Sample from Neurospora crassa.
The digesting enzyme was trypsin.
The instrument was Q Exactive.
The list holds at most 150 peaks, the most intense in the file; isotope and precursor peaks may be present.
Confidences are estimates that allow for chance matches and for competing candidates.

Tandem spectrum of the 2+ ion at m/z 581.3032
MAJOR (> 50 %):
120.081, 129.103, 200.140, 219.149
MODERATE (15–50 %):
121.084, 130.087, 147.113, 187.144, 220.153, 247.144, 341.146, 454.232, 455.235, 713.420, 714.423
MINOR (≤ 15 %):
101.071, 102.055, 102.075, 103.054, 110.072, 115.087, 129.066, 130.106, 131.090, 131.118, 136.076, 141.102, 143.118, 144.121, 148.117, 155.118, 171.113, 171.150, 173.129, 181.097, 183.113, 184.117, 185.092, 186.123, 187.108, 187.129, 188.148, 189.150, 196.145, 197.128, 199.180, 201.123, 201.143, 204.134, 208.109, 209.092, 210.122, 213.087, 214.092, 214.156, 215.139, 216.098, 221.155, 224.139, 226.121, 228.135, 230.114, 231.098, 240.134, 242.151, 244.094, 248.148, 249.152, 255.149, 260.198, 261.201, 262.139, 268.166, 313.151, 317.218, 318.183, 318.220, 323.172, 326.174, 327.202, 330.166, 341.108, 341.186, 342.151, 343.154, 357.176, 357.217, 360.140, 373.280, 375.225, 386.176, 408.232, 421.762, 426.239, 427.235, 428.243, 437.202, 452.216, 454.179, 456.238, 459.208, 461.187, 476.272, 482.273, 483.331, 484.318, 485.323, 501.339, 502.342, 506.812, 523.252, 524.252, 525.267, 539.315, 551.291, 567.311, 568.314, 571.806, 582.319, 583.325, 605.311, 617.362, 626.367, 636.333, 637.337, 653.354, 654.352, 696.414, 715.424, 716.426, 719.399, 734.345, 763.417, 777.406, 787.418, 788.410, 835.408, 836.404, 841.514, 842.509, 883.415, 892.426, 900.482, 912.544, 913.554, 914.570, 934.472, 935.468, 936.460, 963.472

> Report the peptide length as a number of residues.
Peptide length = 10 residues.

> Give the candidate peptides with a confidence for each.
- NLVTEETLDK (prob. 99%)

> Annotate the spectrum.
147.11 y1+
262.14 y2+
375.23 y3+
476.27 y4+
605.31 y5+
734.35 y6+
835.41 y7+
934.47 y8+
228.14 b2+
327.20 b3+
900.48 b8+
129.10 y1-H2O+
130.09 y1-NH3+
357.22 y3-H2O+
210.12 b2-H2O+
200.14 a2+
102.06 immonium E
130.11 y1-H2O+ M+1
131.09 y1-NH3+ M+1
148.12 y1+ M+1
201.14 a2+ M+1
836.40 y7+ M+1
935.47 y8+ M+1